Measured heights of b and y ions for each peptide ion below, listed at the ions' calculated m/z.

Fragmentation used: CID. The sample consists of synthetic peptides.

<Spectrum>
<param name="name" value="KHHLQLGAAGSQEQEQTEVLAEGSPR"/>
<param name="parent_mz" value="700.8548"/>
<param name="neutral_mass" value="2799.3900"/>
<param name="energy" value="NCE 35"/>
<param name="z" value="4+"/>
<msms>
  <p mz="272.172" intensity="9" label="y2"/>
  <p mz="273.138" intensity="1" label="y5(2+)"/>
  <p mz="308.656" intensity="1" label="y6(2+)"/>
  <p mz="359.204" intensity="13" label="y3"/>
  <p mz="365.198" intensity="2" label="y7(2+)"/>
  <p mz="416.225" intensity="33" label="y4"/>
  <p mz="443.256" intensity="1" label="b8(2+)"/>
  <p mz="479.254" intensity="4" label="y9(2+)"/>
  <p mz="538.938" intensity="4" label="b15(3+)"/>
  <p mz="545.268" intensity="28" label="y5"/>
  <p mz="581.624" intensity="4" label="b16(3+)"/>
  <p mz="614.831" intensity="1" label="b12(2+)"/>
  <p mz="616.305" intensity="32" label="y6"/>
  <p mz="644.363" intensity="1" label="b5"/>
  <p mz="658.328" intensity="30" label="y12(2+)"/>
  <p mz="679.352" intensity="4" label="b13(2+)"/>
  <p mz="691.343" intensity="51" label="b19(3+)"/>
  <p mz="729.389" intensity="90" label="y7"/>
  <p mz="743.381" intensity="2" label="b14(2+)"/>
  <p mz="752.717" intensity="100" label="b21(3+)"/>
  <p mz="786.879" intensity="3" label="y14(2+)"/>
  <p mz="795.731" intensity="88" label="b22(3+)"/>
  <p mz="807.903" intensity="3" label="b15(2+)"/>
  <p mz="814.738" intensity="84" label="b23(3+)"/>
  <p mz="828.457" intensity="16" label="y8"/>
  <p mz="843.749" intensity="40" label="b24(3+)"/>
  <p mz="845.753" intensity="3" label="y24(3+)"/>
  <p mz="871.932" intensity="4" label="b16(2+)"/>
  <p mz="885.505" intensity="1" label="b8"/>
  <p mz="922.935" intensity="4" label="y17(2+)"/>
  <p mz="956.542" intensity="2" label="b9"/>
  <p mz="957.500" intensity="4" label="y9"/>
  <p mz="958.453" intensity="3" label="y18(2+)"/>
  <p mz="986.977" intensity="15" label="b18(2+)"/>
  <p mz="1036.511" intensity="30" label="b19(2+)"/>
  <p mz="1058.548" intensity="2" label="y10"/>
  <p mz="1093.053" intensity="13" label="b20(2+)"/>
  <p mz="1128.572" intensity="5" label="b21(2+)"/>
</msms>
</Spectrum>

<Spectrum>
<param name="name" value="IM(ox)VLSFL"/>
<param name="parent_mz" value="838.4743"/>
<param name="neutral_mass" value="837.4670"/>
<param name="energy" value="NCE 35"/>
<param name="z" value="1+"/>
<msms>
  <p mz="261.127" intensity="8" label="b2"/>
  <p mz="279.170" intensity="2" label="y2"/>
  <p mz="360.195" intensity="42" label="b3"/>
  <p mz="366.202" intensity="5" label="y3"/>
  <p mz="473.279" intensity="31" label="b4"/>
  <p mz="479.286" intensity="5" label="y4"/>
  <p mz="560.311" intensity="37" label="b5"/>
  <p mz="578.355" intensity="30" label="y5"/>
  <p mz="707.380" intensity="100" label="b6"/>
  <p mz="725.390" intensity="6" label="y6"/>
</msms>
</Spectrum>

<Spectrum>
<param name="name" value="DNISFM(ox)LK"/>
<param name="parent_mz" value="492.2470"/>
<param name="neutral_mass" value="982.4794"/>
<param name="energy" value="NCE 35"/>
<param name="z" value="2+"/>
<msms>
  <p mz="147.113" intensity="2" label="y1"/>
  <p mz="230.077" intensity="48" label="b2"/>
  <p mz="260.197" intensity="4" label="y2"/>
  <p mz="343.161" intensity="27" label="b3"/>
  <p mz="377.712" intensity="5" label="y6(2+)"/>
  <p mz="407.232" intensity="9" label="y3"/>
  <p mz="430.193" intensity="9" label="b4"/>
  <p mz="434.733" intensity="5" label="y7(2+)"/>
  <p mz="554.301" intensity="30" label="y4"/>
  <p mz="577.262" intensity="1" label="b5"/>
  <p mz="641.333" intensity="100" label="y5"/>
  <p mz="724.297" intensity="3" label="b6"/>
  <p mz="754.417" intensity="30" label="y6"/>
  <p mz="837.381" intensity="3" label="b7"/>
</msms>
</Spectrum>

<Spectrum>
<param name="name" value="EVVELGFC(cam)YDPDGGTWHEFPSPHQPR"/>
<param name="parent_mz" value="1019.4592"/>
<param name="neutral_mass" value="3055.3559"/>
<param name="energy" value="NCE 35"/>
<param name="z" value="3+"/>
<msms>
  <p mz="328.187" intensity="1" label="b3"/>
  <p mz="400.230" intensity="1" label="y3"/>
  <p mz="409.717" intensity="1" label="y7(2+)"/>
  <p mz="457.229" intensity="3" label="b4"/>
  <p mz="483.251" intensity="1" label="y8(2+)"/>
  <p mz="570.313" intensity="3" label="b5"/>
  <p mz="616.302" intensity="2" label="y10(2+)"/>
  <p mz="627.335" intensity="2" label="b6"/>
  <p mz="634.342" intensity="2" label="y5"/>
  <p mz="709.342" intensity="1" label="y11(2+)"/>
  <p mz="721.374" intensity="1" label="y6"/>
  <p mz="759.865" intensity="1" label="y12(2+)"/>
  <p mz="774.403" intensity="4" label="b7"/>
  <p mz="816.887" intensity="16" label="y14(2+)"/>
  <p mz="818.427" intensity="12" label="y7"/>
  <p mz="874.400" intensity="3" label="y15(2+)"/>
  <p mz="922.927" intensity="66" label="y16(2+)"/>
  <p mz="934.434" intensity="3" label="b8"/>
  <p mz="965.495" intensity="3" label="y8"/>
  <p mz="980.440" intensity="15" label="y17(2+)"/>
  <p mz="981.920" intensity="2" label="b17(2+)"/>
  <p mz="1061.972" intensity="17" label="y18(2+)"/>
  <p mz="1094.538" intensity="1" label="y9"/>
  <p mz="1097.497" intensity="3" label="b9"/>
  <p mz="1119.975" intensity="1" label="b19(2+)"/>
  <p mz="1141.987" intensity="38" label="y19(2+)"/>
  <p mz="1212.524" intensity="12" label="b10"/>
  <p mz="1215.521" intensity="29" label="y20(2+)"/>
  <p mz="1244.032" intensity="100" label="y21(2+)"/>
  <p mz="1300.574" intensity="30" label="y22(2+)"/>
  <p mz="1329.074" intensity="2" label="b23(2+)"/>
  <p mz="1365.095" intensity="14" label="y23(2+)"/>
  <p mz="1393.103" intensity="2" label="b24(2+)"/>
  <p mz="1414.630" intensity="8" label="y24(2+)"/>
  <p mz="1424.604" intensity="2" label="b12"/>
  <p mz="1632.767" intensity="2" label="y14"/>
  <p mz="1844.846" intensity="1" label="y16"/>
</msms>
</Spectrum>

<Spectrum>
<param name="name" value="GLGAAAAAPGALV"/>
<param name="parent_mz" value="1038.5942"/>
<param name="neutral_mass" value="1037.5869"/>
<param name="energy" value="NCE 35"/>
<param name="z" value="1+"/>
<msms>
  <p mz="441.246" intensity="2" label="b6"/>
  <p mz="456.282" intensity="63" label="y5"/>
  <p mz="512.283" intensity="9" label="b7"/>
  <p mz="527.319" intensity="27" label="y6"/>
  <p mz="583.320" intensity="42" label="b8"/>
  <p mz="598.356" intensity="3" label="y7"/>
  <p mz="669.393" intensity="3" label="y8"/>
  <p mz="680.373" intensity="3" label="b9"/>
  <p mz="737.394" intensity="8" label="b10"/>
  <p mz="740.430" intensity="3" label="y9"/>
  <p mz="808.431" intensity="51" label="b11"/>
  <p mz="868.489" intensity="4" label="y11"/>
  <p mz="921.515" intensity="100" label="b12"/>
  <p mz="981.573" intensity="1" label="y12"/>
</msms>
</Spectrum>

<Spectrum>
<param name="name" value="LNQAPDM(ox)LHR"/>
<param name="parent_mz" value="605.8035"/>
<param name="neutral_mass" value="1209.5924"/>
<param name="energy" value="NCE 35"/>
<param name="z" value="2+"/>
<msms>
  <p mz="175.119" intensity="2" label="y1"/>
  <p mz="228.134" intensity="2" label="b2"/>
  <p mz="312.178" intensity="4" label="y2"/>
  <p mz="356.193" intensity="6" label="b3"/>
  <p mz="392.692" intensity="6" label="y6(2+)"/>
  <p mz="425.262" intensity="6" label="y3"/>
  <p mz="427.230" intensity="29" label="b4"/>
  <p mz="428.211" intensity="8" label="y7(2+)"/>
  <p mz="492.240" intensity="17" label="y8(2+)"/>
  <p mz="524.283" intensity="1" label="b5"/>
  <p mz="549.261" intensity="12" label="y9(2+)"/>
  <p mz="572.297" intensity="9" label="y4"/>
  <p mz="639.310" intensity="2" label="b6"/>
  <p mz="687.324" intensity="4" label="y5"/>
  <p mz="784.377" intensity="100" label="y6"/>
  <p mz="786.345" intensity="4" label="b7"/>
  <p mz="855.414" intensity="38" label="y7"/>
  <p mz="899.429" intensity="4" label="b8"/>
  <p mz="983.473" intensity="5" label="y8"/>
  <p mz="1036.488" intensity="8" label="b9"/>
  <p mz="1097.516" intensity="2" label="y9"/>
</msms>
</Spectrum>